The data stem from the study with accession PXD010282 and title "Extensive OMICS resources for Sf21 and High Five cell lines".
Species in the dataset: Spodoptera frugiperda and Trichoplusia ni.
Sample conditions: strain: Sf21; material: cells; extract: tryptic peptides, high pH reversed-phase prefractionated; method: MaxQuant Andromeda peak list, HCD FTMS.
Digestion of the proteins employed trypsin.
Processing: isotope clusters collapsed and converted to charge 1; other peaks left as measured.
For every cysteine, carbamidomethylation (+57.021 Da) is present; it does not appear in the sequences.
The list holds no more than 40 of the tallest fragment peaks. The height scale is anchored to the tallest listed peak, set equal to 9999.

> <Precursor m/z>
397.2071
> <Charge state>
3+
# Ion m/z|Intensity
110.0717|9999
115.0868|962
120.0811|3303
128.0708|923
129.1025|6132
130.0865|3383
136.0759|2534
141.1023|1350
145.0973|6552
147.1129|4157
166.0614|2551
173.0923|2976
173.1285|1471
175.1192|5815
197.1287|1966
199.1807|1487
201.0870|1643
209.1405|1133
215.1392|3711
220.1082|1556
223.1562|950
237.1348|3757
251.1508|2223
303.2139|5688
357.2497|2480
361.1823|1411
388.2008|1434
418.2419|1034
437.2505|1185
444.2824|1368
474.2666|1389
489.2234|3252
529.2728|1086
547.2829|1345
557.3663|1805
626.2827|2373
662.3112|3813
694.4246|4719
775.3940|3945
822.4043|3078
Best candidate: TAEILDEDKR
Confidence: near certain, 99%
Next best: none close
Elemental formula: C49H84N14O20; Explained intensity: 30%; Bonds covered: 7 of 9; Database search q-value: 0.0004; Precursor neutral mass: 1188.599 Da; Termini: one end was not made by the enzyme; Order not shown by the fragments: T1-A2, E3-I4
Peak assignments:
145.0973	a2
173.0923	b2
175.1192	y1
303.2139	y2
388.2008	y6++
418.2419	y3
529.2728	y4-H2O
547.2829	y4
662.3112	y5
775.3940	y6